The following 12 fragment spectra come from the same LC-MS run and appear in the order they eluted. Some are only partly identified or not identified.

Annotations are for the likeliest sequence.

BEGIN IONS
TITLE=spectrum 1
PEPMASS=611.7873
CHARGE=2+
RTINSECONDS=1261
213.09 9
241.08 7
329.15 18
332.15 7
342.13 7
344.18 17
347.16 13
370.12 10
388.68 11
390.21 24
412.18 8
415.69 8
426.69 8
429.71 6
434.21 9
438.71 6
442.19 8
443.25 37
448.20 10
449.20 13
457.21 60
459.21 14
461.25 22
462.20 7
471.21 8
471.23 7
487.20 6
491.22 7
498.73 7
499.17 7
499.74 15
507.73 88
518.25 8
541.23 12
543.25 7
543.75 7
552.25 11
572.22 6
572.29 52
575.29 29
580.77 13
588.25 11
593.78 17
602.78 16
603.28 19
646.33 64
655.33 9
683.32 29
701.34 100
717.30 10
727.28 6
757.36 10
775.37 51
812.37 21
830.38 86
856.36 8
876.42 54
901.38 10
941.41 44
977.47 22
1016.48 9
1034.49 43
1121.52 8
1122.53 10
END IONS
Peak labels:
m/z 1121.52: y10
m/z 443.25: b4
m/z 572.29: b5 +E
m/z 701.34: b6 +E
m/z 1016.48: b9 +AFP
m/z 213.09: b2-H2O
m/z 683.32: b6-H2O
m/z 602.78: precursor-H2O(2+)
m/z 603.28: precursor-NH3(2+)
m/z 1122.53: y10 isotope
Candidates, best first:
1. TEVIEEAFPGM (0.95)
Cleavages seen: 5 of 10
Observed mass: 1221.560 Da
Specificity: one end was not made by the enzyme
Residues whose order the peaks leave open: E2-I4, A7-P9, G10-M11

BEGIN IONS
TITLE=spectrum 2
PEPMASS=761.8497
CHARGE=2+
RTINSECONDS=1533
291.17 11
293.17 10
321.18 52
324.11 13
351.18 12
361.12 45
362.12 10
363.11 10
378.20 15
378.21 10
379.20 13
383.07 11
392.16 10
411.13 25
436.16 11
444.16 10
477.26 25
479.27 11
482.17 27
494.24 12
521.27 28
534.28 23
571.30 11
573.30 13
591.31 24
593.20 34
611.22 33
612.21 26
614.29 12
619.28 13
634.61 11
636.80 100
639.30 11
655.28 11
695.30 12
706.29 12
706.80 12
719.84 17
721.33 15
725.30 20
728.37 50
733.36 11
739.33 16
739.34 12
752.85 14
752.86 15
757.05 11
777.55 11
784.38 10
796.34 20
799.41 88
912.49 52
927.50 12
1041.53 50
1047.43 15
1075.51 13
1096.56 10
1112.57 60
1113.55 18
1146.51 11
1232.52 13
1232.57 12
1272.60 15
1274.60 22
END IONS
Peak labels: no assignments
Candidates, best first: no confident match
Observed mass: 1521.685 Da

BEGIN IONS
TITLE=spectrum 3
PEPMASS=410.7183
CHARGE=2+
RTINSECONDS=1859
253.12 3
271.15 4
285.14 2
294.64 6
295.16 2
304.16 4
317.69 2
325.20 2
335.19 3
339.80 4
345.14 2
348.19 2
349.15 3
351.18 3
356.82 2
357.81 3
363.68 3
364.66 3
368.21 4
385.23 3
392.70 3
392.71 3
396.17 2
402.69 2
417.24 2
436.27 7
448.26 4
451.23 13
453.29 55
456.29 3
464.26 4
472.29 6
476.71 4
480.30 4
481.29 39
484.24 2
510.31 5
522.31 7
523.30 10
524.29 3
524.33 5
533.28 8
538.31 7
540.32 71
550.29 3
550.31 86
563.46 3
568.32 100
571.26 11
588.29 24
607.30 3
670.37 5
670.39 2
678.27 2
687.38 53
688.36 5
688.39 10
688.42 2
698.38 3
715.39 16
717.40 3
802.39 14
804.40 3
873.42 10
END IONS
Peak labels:
m/z 253.12: y2 +FS
m/z 550.29: y5 +PIS
m/z 607.30: y6 +G
m/z 271.15: b3 +RGG
m/z 368.21: b4 +P
m/z 481.29: b5 +I
m/z 568.32: b6 +S
m/z 715.39: b7 +F
m/z 351.18: b4-NH3
m/z 464.26: b5-NH3
m/z 550.31: b6-H2O
m/z 453.29: a5
m/z 540.32: a6
Candidates, best first:
1. RGGPISFS (0.99)
Cleavages seen: 6 of 7
Observed mass: 819.422 Da
Specificity: one end was not made by the enzyme
Residues whose order the peaks leave open: R1-G2

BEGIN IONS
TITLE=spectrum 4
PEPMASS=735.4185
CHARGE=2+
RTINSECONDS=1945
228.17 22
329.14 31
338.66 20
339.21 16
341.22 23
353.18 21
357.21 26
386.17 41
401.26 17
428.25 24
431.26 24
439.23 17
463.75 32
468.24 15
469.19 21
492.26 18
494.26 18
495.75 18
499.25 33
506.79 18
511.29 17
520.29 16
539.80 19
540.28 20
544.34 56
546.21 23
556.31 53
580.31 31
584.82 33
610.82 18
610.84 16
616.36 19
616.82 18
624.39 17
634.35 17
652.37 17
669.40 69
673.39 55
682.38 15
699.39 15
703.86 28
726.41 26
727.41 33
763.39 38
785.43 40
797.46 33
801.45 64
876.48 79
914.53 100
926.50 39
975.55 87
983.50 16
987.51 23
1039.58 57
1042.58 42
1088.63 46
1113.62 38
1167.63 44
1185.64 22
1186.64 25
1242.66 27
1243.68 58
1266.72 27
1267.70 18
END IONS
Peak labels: no assignments
Candidates, best first: no peptide assigned
Observed mass: 1468.822 Da

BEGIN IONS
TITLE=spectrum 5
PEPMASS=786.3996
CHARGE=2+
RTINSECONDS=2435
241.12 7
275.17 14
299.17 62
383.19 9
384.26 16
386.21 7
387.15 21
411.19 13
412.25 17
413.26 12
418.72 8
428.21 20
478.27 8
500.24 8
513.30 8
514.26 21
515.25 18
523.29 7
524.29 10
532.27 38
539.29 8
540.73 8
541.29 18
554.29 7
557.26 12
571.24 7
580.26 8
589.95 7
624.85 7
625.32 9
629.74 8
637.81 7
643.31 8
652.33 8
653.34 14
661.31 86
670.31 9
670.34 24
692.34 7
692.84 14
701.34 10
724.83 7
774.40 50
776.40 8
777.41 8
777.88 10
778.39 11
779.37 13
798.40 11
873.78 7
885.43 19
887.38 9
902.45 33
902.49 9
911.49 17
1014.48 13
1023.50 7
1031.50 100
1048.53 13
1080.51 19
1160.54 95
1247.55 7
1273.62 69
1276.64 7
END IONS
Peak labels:
m/z 532.27: y4
m/z 661.31: y5 +E
m/z 774.40: y6 +L
m/z 902.45: y7 +Q
m/z 1031.50: y8 +E
m/z 1160.54: y9 +E
m/z 1273.62: y10 +L
m/z 701.34: y11(2+) +Q
m/z 299.17: b3 +IGQ
m/z 412.25: b4 +L
m/z 541.29: b5 +E
m/z 670.34: b6 +E
m/z 798.40: b7 +Q
m/z 911.49: b8 +L
m/z 386.21: y3-H2O
m/z 514.26: y4-H2O
m/z 515.25: y4-NH3
m/z 643.31: y5-H2O
m/z 885.43: y7-NH3
m/z 1014.48: y8-NH3
m/z 692.34: y11-H2O(2+)
m/z 692.84: y11-NH3(2+)
m/z 523.29: b5-H2O
m/z 652.33: b6-H2O
m/z 1023.50: b9-NH3
m/z 384.26: a4
m/z 513.30: a5
m/z 777.88: precursor-NH3(2+)
m/z 387.15: internal EEQ
m/z 428.21: internal GQLE
m/z 778.39: precursor-NH3(2+) isotope
Candidates, best first:
1. IGQLEEQLEQE(cam)AK (0.45)
2. IGQLEEQLEQEAK(cam) (0.15)
The doubt is over which residue is modified.
Observed mass: 1570.785 Da

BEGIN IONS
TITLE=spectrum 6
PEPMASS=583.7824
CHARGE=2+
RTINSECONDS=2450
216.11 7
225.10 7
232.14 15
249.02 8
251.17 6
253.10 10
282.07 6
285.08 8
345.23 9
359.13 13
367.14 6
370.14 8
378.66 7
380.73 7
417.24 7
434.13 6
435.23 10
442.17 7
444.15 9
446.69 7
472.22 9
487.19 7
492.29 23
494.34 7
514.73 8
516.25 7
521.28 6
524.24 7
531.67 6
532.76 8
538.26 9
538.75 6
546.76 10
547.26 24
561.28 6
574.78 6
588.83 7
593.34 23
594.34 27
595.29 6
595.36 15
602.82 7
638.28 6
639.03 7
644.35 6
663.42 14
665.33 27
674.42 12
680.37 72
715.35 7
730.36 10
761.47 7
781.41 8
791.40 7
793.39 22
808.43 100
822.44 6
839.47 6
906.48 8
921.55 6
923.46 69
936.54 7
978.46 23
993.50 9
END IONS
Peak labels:
m/z 232.14: y2 +GR
m/z 345.23: y3 +I
m/z 492.29: y4 +F
m/z 593.34: y5 +T
m/z 680.37: y6 +S
m/z 808.43: y7 +Q
m/z 923.46: y8 +D
m/z 359.13: b2 +(cam)-WD
m/z 487.19: b3 +Q
m/z 791.40: y7-NH3
m/z 216.11: a1
m/z 574.78: precursor-H2O(2+)
Candidates, best first:
1. (cam)-WDQSTFIGR (0.75)
2. (cam)-WDQSTFLGR (0.15)
These differ only by I and L, which have the same mass.
Observed mass: 1165.550 Da

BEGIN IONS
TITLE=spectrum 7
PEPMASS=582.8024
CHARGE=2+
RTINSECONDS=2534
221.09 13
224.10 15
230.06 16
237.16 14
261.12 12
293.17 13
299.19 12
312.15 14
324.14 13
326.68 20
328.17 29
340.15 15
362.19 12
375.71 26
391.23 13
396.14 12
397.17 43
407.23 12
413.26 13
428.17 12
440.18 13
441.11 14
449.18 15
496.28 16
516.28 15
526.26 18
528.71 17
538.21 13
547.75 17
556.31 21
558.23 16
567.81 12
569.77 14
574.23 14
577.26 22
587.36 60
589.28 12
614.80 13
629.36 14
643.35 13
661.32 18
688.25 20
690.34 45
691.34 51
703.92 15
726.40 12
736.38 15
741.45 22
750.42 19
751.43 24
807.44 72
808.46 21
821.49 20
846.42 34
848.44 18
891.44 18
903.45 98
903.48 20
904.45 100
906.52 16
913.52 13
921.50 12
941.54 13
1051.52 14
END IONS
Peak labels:
m/z 391.23: y3 +MIK
m/z 587.36: y5 +PV
m/z 750.42: y6 +Y
m/z 375.71: y6(2+)
m/z 807.44: y7 +G
m/z 906.52: y8 +V
m/z 340.15: b3-H2O
m/z 397.17: b4-H2O
Candidates, best first:
1. EEVGYPVMIK (0.99)
Cleavages seen: 5 of 9
Observed mass: 1163.590 Da
Specificity: one end was not made by the enzyme
Residues whose order the peaks leave open: P6-V7, M8-K10

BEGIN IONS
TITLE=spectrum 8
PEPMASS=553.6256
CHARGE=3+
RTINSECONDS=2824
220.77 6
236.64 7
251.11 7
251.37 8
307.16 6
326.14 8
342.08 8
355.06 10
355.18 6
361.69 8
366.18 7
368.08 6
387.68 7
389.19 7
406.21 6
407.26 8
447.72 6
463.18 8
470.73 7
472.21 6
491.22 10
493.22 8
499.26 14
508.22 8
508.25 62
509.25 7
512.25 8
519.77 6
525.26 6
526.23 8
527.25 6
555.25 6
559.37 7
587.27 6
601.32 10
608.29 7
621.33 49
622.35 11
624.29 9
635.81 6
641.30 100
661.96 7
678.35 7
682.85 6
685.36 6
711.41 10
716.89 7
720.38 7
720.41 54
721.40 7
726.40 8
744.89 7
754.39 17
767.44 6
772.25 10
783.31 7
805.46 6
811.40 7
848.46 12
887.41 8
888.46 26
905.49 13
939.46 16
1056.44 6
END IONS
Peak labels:
m/z 508.25: y4
m/z 621.33: y5 +L
m/z 720.41: y6 +V
m/z 848.46: y7 +Q
m/z 905.49: y8 +G
m/z 527.25: b4
m/z 641.30: b5 +N
m/z 754.39: b6 +L
m/z 811.40: b7 +G
m/z 406.21: b7(2+)
m/z 939.46: b8 +Q
m/z 519.77: b9(2+) +V
m/z 678.35: b12(2+) +LFG
m/z 491.22: y4-NH3
m/z 888.46: y8-NH3
m/z 509.25: b4-H2O
m/z 499.26: a4
Candidates, best first:
1. (cam)-RPSENLGQVLFGER (0.65)
2. RPSE(cam)NLGQVLFGER (0.05)
The doubt is over which residue is modified.
Observed mass: 1657.855 Da

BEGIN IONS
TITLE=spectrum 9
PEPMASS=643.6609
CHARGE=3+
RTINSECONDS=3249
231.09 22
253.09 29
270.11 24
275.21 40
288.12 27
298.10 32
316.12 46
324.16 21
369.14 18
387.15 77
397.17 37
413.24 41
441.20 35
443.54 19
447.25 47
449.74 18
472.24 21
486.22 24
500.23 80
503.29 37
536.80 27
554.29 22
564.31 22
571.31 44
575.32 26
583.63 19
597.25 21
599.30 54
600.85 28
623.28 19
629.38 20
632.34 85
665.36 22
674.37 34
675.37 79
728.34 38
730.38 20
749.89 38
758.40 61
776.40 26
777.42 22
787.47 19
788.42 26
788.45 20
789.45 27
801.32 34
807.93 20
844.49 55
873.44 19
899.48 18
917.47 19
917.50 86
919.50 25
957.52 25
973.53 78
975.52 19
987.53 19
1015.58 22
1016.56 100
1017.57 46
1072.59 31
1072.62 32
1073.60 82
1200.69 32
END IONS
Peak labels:
m/z 275.21: y2 +KK
m/z 575.32: y5 +ENG
m/z 674.37: y6 +V
m/z 787.47: y7 +L
m/z 1015.58: y9 +VE
m/z 316.12: b2 +(cam)-EE
m/z 801.32: b7
m/z 899.48: y8-NH3
m/z 298.10: b2-H2O
m/z 397.17: b3-H2O
m/z 288.12: a2
Candidates, best first:
1. (cam)-EEVGEEAIVELVENGKK (0.20)
2. EEVGEEAIVELVENGK(cam)K (0.05)
The doubt is over which residue is modified.
Observed mass: 1927.961 Da

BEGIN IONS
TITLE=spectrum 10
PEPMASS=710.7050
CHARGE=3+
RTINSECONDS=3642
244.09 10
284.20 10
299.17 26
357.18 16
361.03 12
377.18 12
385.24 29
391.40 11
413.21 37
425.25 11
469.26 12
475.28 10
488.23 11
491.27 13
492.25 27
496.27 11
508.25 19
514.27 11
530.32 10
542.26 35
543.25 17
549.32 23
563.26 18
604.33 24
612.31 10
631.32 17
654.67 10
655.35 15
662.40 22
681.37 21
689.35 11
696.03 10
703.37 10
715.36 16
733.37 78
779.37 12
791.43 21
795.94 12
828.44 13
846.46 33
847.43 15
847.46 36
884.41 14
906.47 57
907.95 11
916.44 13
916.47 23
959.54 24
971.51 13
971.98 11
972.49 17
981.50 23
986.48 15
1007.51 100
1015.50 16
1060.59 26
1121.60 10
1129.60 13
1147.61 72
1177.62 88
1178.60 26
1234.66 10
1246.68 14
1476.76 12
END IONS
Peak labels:
m/z 475.28: y4
m/z 604.33: y5 +E
m/z 733.37: y6 +E
m/z 846.46: y7 +L
m/z 959.54: y8 +L
m/z 1060.59: y9 +T
m/z 1147.61: y10 +S
m/z 1246.68: y11 +V
m/z 916.47: y16(2+)
m/z 299.17: b2 +(cam)-LQ
m/z 413.21: b3 +N
m/z 542.26: b4 +E
m/z 655.35: b5 +L
m/z 884.41: b7 +DN
m/z 715.36: y6-H2O
m/z 828.44: y7-H2O
m/z 1129.60: y10-H2O
m/z 907.95: y16-NH3(2+)
m/z 971.51: y17-H2O(2+)
m/z 971.98: y17-NH3(2+)
m/z 357.18: internal NEL
m/z 847.46: y7 isotope
m/z 972.49: y17-NH3(2+) isotope
Candidates, best first:
1. (cam)-LQNELDNVSTLLEEAEKK (0.75)
Observed mass: 2129.093 Da

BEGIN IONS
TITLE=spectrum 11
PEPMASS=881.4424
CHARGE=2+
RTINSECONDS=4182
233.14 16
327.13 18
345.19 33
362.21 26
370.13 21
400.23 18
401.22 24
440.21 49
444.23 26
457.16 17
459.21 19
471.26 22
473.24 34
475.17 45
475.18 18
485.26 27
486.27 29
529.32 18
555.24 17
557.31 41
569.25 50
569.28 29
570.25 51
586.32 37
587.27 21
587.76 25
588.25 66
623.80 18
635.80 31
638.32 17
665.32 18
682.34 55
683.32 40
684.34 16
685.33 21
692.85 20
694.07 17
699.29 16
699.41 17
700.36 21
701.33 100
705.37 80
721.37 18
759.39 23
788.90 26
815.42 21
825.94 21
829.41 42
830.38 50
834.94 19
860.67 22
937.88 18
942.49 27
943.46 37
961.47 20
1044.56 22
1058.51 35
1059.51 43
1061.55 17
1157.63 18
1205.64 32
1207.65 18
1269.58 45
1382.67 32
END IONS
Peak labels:
m/z 705.37: y6
m/z 1061.55: y9 +LEN
m/z 459.21: b4
m/z 588.25: b5 +E
m/z 701.33: b6 +I
m/z 943.46: b8 +LE
m/z 1269.58: b11 +NPD
m/z 1382.67: b12 +L
m/z 362.21: y3-H2O
m/z 683.32: b6-H2O
m/z 327.13: internal NPD
m/z 473.24: internal PDLF
m/z 475.17: internal SEEE
m/z 586.32: internal PDLFL
Candidates, best first:
1. LSEEEILENPDLFLT (0.99)
Cleavages seen: 7 of 14
Observed mass: 1760.870 Da
Specificity: one end was not made by the enzyme
Residues whose order the peaks leave open: L1-E4, L7-E8, P10-D11, F13-T15

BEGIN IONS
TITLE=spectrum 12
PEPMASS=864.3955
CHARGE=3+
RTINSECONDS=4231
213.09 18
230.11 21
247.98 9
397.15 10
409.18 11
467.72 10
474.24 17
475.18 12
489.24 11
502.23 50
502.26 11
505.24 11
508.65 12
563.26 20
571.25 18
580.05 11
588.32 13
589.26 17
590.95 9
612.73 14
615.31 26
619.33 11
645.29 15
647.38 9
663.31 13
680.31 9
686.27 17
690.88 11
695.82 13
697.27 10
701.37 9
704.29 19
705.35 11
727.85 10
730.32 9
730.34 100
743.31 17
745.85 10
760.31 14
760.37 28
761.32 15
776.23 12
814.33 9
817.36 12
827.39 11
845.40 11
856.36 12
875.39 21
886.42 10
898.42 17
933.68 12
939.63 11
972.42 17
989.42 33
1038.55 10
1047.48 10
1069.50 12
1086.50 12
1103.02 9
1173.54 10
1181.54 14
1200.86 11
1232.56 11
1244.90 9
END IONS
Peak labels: no assignments
Candidates, best first: not identified
Observed mass: 2590.165 Da

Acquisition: Material from Homo sapiens was analysed. Recorded for this sample: strain: FreeStyle 293-F; material: cells; treatment: glucagon (1-29); dose: 1 µM; time: 10 min. For digestion, trypsin was used.